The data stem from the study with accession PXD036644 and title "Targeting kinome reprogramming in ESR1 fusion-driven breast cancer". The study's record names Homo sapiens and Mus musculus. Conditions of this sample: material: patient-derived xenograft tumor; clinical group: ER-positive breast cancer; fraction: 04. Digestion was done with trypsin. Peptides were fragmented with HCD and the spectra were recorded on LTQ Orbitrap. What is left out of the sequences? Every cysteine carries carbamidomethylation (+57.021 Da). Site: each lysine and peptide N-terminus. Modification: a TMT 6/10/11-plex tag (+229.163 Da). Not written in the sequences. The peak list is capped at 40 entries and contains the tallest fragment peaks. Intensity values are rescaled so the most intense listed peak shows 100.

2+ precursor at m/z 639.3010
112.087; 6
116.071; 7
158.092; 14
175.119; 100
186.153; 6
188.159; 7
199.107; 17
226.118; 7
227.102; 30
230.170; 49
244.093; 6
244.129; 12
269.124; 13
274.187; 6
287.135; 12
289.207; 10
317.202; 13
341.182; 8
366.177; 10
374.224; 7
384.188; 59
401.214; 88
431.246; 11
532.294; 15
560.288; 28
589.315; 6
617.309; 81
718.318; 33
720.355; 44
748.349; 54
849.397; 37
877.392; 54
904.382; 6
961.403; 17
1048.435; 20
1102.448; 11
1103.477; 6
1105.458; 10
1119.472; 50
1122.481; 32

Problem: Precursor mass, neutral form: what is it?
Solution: 1276.587 Da, obtained as 2 × (m/z − 1.00728).

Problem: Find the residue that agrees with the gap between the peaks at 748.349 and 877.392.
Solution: Between the peaks lies a gap of 129.043, matching glutamate (E), for which the residue mass is 129.043.

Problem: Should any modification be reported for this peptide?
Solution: No, none to report.

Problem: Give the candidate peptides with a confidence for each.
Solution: SGGEGMEPER
Confidence in the match: 0.99

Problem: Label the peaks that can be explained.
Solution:
112.087 immonium R-NH3
158.092 y1-NH3
175.119 y1
199.107 int. EP-CO
227.102 int. EP
230.170 whole tag
244.093 int. GGE
287.135 y2-NH3
289.207 a1
317.202 b1
374.224 b2
384.188 y3-NH3
401.214 y3
431.246 b3
532.294 a4
560.288 b4
589.315 a5
617.309 b5
718.318 y6
720.355 a6
748.349 b6
849.397 a7
877.392 b7
904.382 y8
961.403 y9
1103.477 b9

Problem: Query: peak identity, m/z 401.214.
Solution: m/z 401.214 is identified as y3, representing the last 3 residues (PER), charge 1+.

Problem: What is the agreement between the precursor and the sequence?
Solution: From the calculated m/z, 639.3033, an error of -3.6 ppm follows.